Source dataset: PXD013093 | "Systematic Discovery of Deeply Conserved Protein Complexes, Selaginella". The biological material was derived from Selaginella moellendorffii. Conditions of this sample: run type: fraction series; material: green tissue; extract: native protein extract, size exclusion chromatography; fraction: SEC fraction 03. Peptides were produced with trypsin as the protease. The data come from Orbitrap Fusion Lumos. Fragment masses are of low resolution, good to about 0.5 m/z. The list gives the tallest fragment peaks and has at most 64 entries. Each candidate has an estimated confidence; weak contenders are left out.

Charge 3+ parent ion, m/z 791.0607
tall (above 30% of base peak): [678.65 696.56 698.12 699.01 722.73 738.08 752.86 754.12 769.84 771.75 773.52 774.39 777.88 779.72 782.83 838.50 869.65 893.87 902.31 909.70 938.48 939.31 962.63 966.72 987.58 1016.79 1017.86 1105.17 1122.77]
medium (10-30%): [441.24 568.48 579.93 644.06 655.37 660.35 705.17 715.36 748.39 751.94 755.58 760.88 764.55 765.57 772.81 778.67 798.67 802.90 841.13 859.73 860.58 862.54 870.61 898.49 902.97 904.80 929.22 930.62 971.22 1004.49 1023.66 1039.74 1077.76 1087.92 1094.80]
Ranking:
1. AIAAAVAQSPEFQAFAEDIFM(ox)K: probable
Mods: oxidation on M21
Monoisotopic mass: 2370.1566 Da
Precursor error: +1.6 ppm
Explained intensity: 24%
Stretches of unproven order: A1-A5, V6-A7, S9-A14, E17-D18, I19-F20, M21-K22
Fragment assignments:
| m/z | ion |
|---|---|
| 568.48 | b7 |
| 678.65 | b14++ |
| 696.56 | b8 |
| 751.94 | b15++ |
| 765.57 | b9-H2O |
| 798.67 | y6 |
| 838.50 | y14++ |
| 869.65 | y7 |
| 870.61 | y7 M+1 |
| 909.70 | b18++ |
| 987.58 | y17++ |
| 1016.79 | y8 |
| 1039.74 | b20++ |